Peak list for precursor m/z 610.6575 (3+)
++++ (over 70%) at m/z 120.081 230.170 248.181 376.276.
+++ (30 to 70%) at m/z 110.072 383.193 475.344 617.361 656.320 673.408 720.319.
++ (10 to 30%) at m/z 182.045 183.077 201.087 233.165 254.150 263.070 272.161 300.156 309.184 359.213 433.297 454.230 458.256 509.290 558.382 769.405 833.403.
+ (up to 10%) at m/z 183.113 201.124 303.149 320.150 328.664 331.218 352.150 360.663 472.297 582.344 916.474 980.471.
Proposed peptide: [+229.1629]-NNM[+15.9949]DLFIDM[+15.9949]VK[+229.1629] (prob. 99%)
Modified residues: a TMT 6/10/11-plex tag on the N-terminus, oxidation on M3, oxidation on M9 and a TMT 6/10/11-plex tag on K11 | Share of listed intensity explained: 54% | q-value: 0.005 | Measured neutral mass: 1828.951 Da
Peak annotations:
120.08: imm(F)
230.17: intact tag
376.28: y1
458.26: b2
475.34: y2
558.38: y3-CH4SO
656.32: b4-CH4SO
673.41: y4-CH4SO
720.32: b4
769.41: b5-CH4SO
833.40: b5
916.47: b6-CH4SO
980.47: b6

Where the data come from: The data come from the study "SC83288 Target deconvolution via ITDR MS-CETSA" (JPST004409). Organism of origin: Plasmodium falciparum. Recorded for this sample: run type: fraction series; material: live cells; treatment: SC83288 dose series and vehicle (DMSO); thermal challenge temperature: 37 °C; TMT channels: 10-point SC83288 concentration range and DMSO; fraction: 8. Peptides were generated by digestion with trypsin. Setup: Q Exactive, HCD.